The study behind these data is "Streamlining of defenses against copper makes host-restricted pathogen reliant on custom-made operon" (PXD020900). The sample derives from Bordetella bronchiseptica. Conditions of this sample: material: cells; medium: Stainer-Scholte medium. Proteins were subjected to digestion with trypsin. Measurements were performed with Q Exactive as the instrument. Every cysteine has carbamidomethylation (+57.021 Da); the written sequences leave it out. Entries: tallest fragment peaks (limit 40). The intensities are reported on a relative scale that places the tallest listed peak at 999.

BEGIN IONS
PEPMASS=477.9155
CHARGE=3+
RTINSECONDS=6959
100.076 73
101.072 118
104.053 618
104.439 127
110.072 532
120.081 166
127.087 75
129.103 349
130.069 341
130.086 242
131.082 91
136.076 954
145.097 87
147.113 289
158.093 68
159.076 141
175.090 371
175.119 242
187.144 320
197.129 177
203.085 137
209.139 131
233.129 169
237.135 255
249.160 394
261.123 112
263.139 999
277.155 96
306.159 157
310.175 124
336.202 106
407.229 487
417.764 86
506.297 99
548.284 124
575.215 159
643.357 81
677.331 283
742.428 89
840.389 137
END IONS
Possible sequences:
1) MATGTDIVHVPYK [near certain, 99%]
Bond coverage: 7 of 12
Measured neutral mass: 1430.725 Da
Order taken from the database: M1-A2, T3-I7
Peak annotations: 104.053 imm(M), 110.072 imm(H), 129.103 y1-H2O, 130.086 y1-NH3, 131.082 internal-TG-CO, 136.076 imm(Y), 147.113 y1, 159.076 internal-TG, 175.090 a2, 197.129 internal-VP, 203.085 b2, 209.139 internal-VH-CO, 233.129 internal-PY-CO, 237.135 internal-VH, 261.123 internal-PY, 310.175 y2, 336.202 internal-VHV, 407.229 y3, 506.297 y4, 643.357 y5, 742.428 y6